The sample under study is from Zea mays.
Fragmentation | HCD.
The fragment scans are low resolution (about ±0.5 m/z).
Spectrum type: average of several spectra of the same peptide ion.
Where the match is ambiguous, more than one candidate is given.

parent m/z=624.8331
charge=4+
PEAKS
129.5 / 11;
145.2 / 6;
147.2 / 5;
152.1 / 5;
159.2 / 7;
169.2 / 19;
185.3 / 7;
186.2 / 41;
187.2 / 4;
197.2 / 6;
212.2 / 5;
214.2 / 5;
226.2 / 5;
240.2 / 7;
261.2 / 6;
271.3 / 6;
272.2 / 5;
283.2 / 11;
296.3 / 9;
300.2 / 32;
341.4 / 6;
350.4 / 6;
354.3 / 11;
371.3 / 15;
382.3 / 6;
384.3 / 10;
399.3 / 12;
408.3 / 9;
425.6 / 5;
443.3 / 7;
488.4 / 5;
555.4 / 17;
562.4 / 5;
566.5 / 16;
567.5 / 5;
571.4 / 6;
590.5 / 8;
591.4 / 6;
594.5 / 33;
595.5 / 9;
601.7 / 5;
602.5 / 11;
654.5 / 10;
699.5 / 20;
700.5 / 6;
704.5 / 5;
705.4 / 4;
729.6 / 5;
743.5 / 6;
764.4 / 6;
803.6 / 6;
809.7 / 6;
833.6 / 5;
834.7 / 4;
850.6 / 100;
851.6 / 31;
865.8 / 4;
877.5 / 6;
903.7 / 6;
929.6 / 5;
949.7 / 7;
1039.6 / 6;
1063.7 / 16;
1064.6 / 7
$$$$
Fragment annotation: [(594.5, "b5"), (699.5, "y6"), (566.5, "a5"), (602.5, "y5"), (384.3, "b3"), (595.5, "b5 13C"), (159.2, "immonium W"), (1039.6, "y9"), (700.5, "y6 13C"), (903.7, "y16^2+"), (729.6, "b13^2+"), (488.4, "y4")]
Likeliest peptide: NRLPLPPTTGHWSPNEPNTVLR
Certainty: fairly confident, 90%
Mods: none | Chemical formula: C111H174N34O32 | Matched intensity: 20% | Bonds covered: 7 of 21